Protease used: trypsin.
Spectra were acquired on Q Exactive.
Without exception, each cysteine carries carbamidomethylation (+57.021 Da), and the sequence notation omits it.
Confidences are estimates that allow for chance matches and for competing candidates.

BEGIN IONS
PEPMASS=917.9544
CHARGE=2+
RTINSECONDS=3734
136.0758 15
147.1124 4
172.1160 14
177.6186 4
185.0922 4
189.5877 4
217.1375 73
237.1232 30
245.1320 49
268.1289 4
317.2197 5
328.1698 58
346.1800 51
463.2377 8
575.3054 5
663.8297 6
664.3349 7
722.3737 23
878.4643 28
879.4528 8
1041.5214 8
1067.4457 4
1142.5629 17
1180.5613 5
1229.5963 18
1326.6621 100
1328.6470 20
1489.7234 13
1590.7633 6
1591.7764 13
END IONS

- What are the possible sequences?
  * MITYPSTYGVFEEGIK - 0.99

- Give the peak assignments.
  1326.6621,y12
217.1375,a2
328.1698,b3-H2O
346.1800,b3
245.1320,b2
878.4643,y8
722.3737,y6
1229.5963,y11
1142.5629,y10
136.0758,immonium Y
1489.7234,y13
1041.5214,y9
664.3349,y12++ 13C
1590.7633,y14
663.8297,y12++
575.3054,y5
317.2197,y3
185.0922,internal PS
147.1124,y1